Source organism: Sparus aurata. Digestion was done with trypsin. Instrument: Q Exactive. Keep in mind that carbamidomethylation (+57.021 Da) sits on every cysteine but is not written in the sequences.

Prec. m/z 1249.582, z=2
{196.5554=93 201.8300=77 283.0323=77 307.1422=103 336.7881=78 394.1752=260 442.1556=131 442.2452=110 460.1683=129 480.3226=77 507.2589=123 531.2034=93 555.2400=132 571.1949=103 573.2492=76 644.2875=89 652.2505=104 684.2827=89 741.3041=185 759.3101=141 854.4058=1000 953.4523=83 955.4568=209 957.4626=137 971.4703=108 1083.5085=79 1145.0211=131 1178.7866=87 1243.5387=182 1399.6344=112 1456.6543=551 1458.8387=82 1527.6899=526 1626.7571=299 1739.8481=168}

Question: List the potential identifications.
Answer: {"EVASEGDALVAGGVCQTPSYLSCK": "99%"}

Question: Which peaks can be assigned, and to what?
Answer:
- 854.4058: y_7
- 1456.6543: y_13
- 1527.6899: y_14
- 1626.7571: y_15
- 394.1752: y_3
- 955.4568: y_8
- 741.3041: b_8-H2O
- 1243.5387: y_10
- 1739.8481: y_16
- 759.3101: b_8
- 555.2400: b_6-H2O
- 507.2589: y_4
- 1399.6344: y_12
- 971.4703: b_10
- 307.1422: y_2
- 953.4523: b_10-H2O
- 1083.5085: y_9
- 573.2492: b_6

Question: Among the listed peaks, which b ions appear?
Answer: b6, b8 and b10.